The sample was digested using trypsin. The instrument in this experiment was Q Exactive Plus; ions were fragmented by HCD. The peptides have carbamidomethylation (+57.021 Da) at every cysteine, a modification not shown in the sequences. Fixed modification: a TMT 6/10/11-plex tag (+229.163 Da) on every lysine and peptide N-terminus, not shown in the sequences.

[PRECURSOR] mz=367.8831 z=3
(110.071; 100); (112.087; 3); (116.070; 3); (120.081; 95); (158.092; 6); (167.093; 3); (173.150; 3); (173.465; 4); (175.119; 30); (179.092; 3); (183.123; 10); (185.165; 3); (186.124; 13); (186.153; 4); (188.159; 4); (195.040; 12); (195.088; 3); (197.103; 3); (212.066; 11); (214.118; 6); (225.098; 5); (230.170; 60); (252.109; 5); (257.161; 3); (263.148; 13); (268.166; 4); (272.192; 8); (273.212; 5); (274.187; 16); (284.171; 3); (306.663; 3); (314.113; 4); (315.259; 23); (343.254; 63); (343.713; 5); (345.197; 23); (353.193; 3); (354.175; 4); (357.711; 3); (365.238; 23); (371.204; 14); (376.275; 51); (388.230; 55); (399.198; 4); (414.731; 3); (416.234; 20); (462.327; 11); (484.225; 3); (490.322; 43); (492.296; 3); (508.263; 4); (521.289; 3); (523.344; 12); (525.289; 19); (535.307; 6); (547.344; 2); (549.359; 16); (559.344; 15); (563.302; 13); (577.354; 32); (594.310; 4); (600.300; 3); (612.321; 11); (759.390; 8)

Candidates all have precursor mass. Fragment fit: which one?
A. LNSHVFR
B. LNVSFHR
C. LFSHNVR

Option C: LFSHNVR.

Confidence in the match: very high, 99%
Explained peaks: {"175.119": "y1", "274.187": "y2", "388.230": "y3", "525.289": "y4", "263.148": "y4^2+", "612.321": "y5", "306.663": "y5^2+", "759.390": "y6", "343.254": "b1", "490.322": "b2", "577.354": "b3", "357.711": "b4^2+", "414.731": "b5^2+", "158.092": "y1-NH3", "257.161": "y2-NH3", "371.204": "y3-NH3", "508.263": "y4-NH3", "594.310": "y5-H2O", "559.344": "b3-H2O", "315.259": "a1", "462.327": "a2", "549.359": "a3", "186.124": "NV-CO internal", "197.103": "SH-CO internal", "214.118": "NV internal", "225.098": "SH internal", "252.109": "HN internal", "110.071": "imm. H", "112.087": "imm. R-NH3", "120.081": "imm. F", "230.170": "tag ion"}